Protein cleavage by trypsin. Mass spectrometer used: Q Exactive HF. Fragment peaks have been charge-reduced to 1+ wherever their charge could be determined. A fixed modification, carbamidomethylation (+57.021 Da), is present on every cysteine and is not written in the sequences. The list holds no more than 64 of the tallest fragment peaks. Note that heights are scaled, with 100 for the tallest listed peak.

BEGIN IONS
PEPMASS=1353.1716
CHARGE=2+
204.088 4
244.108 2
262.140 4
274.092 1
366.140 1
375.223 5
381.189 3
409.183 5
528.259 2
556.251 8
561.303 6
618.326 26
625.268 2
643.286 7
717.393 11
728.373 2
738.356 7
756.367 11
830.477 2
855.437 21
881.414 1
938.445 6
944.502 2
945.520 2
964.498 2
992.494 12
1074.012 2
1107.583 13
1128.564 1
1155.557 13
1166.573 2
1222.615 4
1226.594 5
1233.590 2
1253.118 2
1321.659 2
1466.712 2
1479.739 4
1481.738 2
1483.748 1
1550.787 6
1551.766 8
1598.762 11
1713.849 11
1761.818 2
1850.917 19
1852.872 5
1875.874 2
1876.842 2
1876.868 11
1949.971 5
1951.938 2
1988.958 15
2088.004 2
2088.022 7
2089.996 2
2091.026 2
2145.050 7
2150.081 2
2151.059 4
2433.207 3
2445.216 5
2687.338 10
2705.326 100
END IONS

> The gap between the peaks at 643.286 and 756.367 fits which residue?
The residue mass of leucine or isoleucine (L/I) is 113.084, which matches the gap of 113.081.

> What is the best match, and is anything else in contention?
AEAHFSLVHYAGTVDYNIVGWLDK (firm)

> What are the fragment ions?
ion	m/z
precursor	2705.326
y5	618.326
b8	855.437
y16	1850.917
b18	1988.958
y9	1107.583
b10	1155.557
b9	992.494
y15	1713.849
y6	717.393
b7	756.367
b15	1598.762
b5	556.251
b6	643.286
b7-H2O	738.356
b19	2088.022
b20	2145.050
b17^2+	938.445
y4	561.303
y14	1550.787
y3	375.223
y17	1949.971
b4	409.183
b11	1226.594
y13	1479.739
y10	1222.615
y2	262.140
a4	381.189
a7	728.373
int(GW)	244.108
a9	964.498
y7	830.477
a5	528.259
y19	2150.081
b6-H2O	625.268
b17	1875.874
b16	1761.818
y22^2+	1253.118
b16^2+	881.414
b14	1483.748

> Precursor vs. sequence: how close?
Calculation gives m/z 1353.1716, hence an error of 0.0 ppm.

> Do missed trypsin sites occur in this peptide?
No missed sites.

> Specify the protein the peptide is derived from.
Myosin heavy chain, fast skeletal muscle (zgc:66156, A0AB32TF38), residues 575 to 598; it is shared, with other genes numbering 3.